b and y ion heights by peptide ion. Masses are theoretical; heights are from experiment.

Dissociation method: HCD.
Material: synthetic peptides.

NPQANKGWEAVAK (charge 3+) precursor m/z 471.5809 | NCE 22
147.113 11 y1
212.103 11 b2
218.150 7 y2
317.218 7 y3
340.162 11 b3
352.192 4 y6 2+
380.703 4 y7 2+
388.255 26 y4
411.199 7 b4
444.751 7 y8 2+
501.772 26 y9 2+
517.298 33 y5
537.291 100 y10 2+
548.762 7 b10 2+
598.296 4 b11 2+
601.320 59 y11 2+
649.846 33 y12 2+
703.377 7 y6
760.399 15 y7

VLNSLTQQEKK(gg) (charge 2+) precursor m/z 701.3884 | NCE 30
213.160 36 b2
261.156 21 y1
327.203 18 b3
389.251 20 y2
414.235 15 b4
518.293 18 y3
527.319 7 b5
538.291 9 y8 2+
595.312 22 y9 2+
646.352 21 y4
651.854 10 y10 2+
756.425 9 b7
774.410 19 y5
875.458 100 y6
988.542 28 y7
1075.574 43 y8
1189.617 56 y9

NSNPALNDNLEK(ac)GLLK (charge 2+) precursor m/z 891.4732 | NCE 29
147.113 11 y1
202.082 48 b2
260.197 13 y2
316.125 20 b3
373.281 4 y3
413.178 6 b4
430.302 22 y4
484.215 9 b5
597.299 7 b6
600.408 21 y5
649.869 4 y11 2+
729.451 16 y6
733.914 100 y13 2+
790.936 8 y14 2+
842.535 10 y7
956.578 21 y8
1071.604 26 y9
1185.647 72 y10
1298.731 39 y11
1369.769 15 y12
1466.821 55 y13

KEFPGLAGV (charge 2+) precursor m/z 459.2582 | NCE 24
118.086 31 y1
175.108 87 y2
246.145 27 y3
258.145 3 b2
336.689 6 b6 2+
359.229 1 y4
372.208 17 b7 2+
400.719 10 b8 2+
405.213 29 b3
416.250 3 y5
502.266 3 b4
513.303 40 y6
559.287 17 b5
660.372 6 y7
672.372 75 b6
743.409 100 b7
800.430 59 b8

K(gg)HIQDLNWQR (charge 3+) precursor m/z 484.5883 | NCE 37
175.119 56 y1
303.178 40 y2
380.204 26 b2
489.257 74 y3
493.288 8 b3
603.300 100 y4
605.310 17 y9 2+
716.384 18 y5
736.374 20 b5
831.411 16 y6
959.469 23 y7
1072.553 17 y8

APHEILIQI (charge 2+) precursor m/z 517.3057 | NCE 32
132.102 20 y1
260.160 13 y2
306.156 5 b3
331.187 4 b6 2+
387.729 2 b7 2+
435.199 17 b4
548.283 35 b5
661.367 100 b6
774.451 32 b7
902.509 6 b8

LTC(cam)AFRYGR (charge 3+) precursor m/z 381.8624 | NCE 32
175.119 26 y1
215.139 6 b2
232.140 5 y2
276.156 3 y4 2+
349.690 7 y5 2+
385.209 21 y6 2+
395.204 14 y3
465.224 63 y7 2+
515.748 100 y8 2+
769.410 2 y6

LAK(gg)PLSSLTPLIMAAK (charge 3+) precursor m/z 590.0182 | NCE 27
147.113 2 y1
185.128 6 b2
289.187 2 y3
372.228 43 y7 2+
406.237 3 b7 2+
420.228 6 y4
422.752 11 y8 2+
427.266 15 b3
462.779 3 b8 2+
513.303 16 b9 2+
524.319 1 b4
533.312 9 y5
637.403 4 b5
646.396 8 y6
671.394 2 y13 2+
724.435 5 b6
740.434 3 b13 2+
743.448 100 y7
792.463 3 y14 2+
811.467 20 b7
844.496 29 y8
924.551 13 b8
957.580 3 y9
1025.599 8 b9
1044.612 2 y10
1131.644 1 y11

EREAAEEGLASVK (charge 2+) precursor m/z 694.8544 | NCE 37
147.113 67 y1
246.181 24 y2
286.151 7 b2
333.213 28 y3
343.659 2 b6 2+
404.250 16 y4
408.180 6 b7 2+
415.194 4 b3
436.691 21 b8 2+
486.231 4 b4
493.233 9 b9 2+
517.334 2 y5
528.751 3 b10 2+
557.268 10 b5
572.267 2 b11 2+
574.356 7 y6
630.333 7 y12 2+
686.310 24 b6
703.398 4 y7
815.353 19 b7
832.441 2 y8
872.374 100 b8
903.478 4 y9
974.515 3 y10
985.458 34 b9
1056.496 23 b10
1103.558 3 y11
1143.528 35 b11
1242.596 8 b12
1259.659 2 y12

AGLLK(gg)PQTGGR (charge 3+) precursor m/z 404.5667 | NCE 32
129.066 6 b2
175.119 5 y1
232.140 2 y2
242.150 16 b3
289.162 15 y3
308.164 15 y6 2+
355.234 3 b4
390.210 34 y4
429.233 10 y7 2+
485.775 1 y8 2+
518.268 16 y5
615.321 100 y6
857.459 5 y7
970.543 1 y8